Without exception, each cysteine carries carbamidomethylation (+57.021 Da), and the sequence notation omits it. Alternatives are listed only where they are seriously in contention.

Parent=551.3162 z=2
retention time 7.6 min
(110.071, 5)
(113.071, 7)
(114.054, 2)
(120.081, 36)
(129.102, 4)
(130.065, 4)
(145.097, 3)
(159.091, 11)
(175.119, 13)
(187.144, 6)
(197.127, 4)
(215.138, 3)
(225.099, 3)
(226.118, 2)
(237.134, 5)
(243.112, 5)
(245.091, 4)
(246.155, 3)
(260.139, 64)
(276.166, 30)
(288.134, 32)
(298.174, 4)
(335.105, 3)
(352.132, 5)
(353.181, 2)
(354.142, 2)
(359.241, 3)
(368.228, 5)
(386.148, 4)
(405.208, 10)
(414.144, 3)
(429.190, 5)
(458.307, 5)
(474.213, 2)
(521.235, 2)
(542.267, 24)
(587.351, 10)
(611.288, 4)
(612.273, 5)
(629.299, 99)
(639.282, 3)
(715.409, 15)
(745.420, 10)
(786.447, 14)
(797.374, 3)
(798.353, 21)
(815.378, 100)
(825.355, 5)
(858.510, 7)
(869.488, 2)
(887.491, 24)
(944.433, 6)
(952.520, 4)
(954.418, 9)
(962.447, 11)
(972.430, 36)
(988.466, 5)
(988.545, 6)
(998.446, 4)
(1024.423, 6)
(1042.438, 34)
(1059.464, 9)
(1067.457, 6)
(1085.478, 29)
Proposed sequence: LTTAQEVLAR
ID confidence: strong
Chemical formula: C47H84N14O16
Share of listed intensity explained: 14%
Bond coverage: 9 of 9
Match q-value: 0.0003
Order not shown by the fragments: none
Marked peaks:
(110.071, 5) = unassigned
(113.071, 7) = unassigned
(114.054, 2) = unassigned
(120.081, 36) = unassigned
(129.102, 4) = unassigned
(130.065, 4) = unassigned
(145.097, 3) = unassigned
(159.091, 11) = unassigned
(175.119, 13) = y1+
(187.144, 6) = a2+
(197.127, 4) = b2-H2O+
(215.138, 3) = b2+
(225.099, 3) = unassigned
(226.118, 2) = unassigned
(237.134, 5) = unassigned
(243.112, 5) = unassigned
(245.091, 4) = unassigned
(246.155, 3) = y2+
(260.139, 64) = unassigned
(276.166, 30) = unassigned
(288.134, 32) = unassigned
(298.174, 4) = b3-H2O+
(335.105, 3) = unassigned
(352.132, 5) = unassigned
(353.181, 2) = unassigned
(354.142, 2) = unassigned
(359.241, 3) = y3+
(368.228, 5) = unassigned
(386.148, 4) = unassigned
(405.208, 10) = unassigned
(414.144, 3) = unassigned
(429.190, 5) = unassigned
(458.307, 5) = y4+
(474.213, 2) = unassigned
(521.235, 2) = unassigned
(542.267, 24) = unassigned
(587.351, 10) = y5+
(611.288, 4) = unassigned
(612.273, 5) = unassigned
(629.299, 99) = unassigned
(639.282, 3) = unassigned
(715.409, 15) = y6+
(745.420, 10) = unassigned
(786.447, 14) = y7+
(797.374, 3) = unassigned
(798.353, 21) = unassigned
(815.378, 100) = unassigned
(825.355, 5) = unassigned
(858.510, 7) = unassigned
(869.488, 2) = y8-H2O+
(887.491, 24) = y8+
(944.433, 6) = unassigned
(952.520, 4) = unassigned
(954.418, 9) = unassigned
(962.447, 11) = unassigned
(972.430, 36) = unassigned
(988.466, 5) = unassigned
(988.545, 6) = y9+
(998.446, 4) = unassigned
(1024.423, 6) = unassigned
(1042.438, 34) = unassigned
(1059.464, 9) = unassigned
(1067.457, 6) = unassigned
(1085.478, 29) = unassigned

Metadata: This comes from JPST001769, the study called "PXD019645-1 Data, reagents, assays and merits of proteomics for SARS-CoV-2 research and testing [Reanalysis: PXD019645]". Digestion enzyme: trypsin. Run on Orbitrap Fusion Lumos.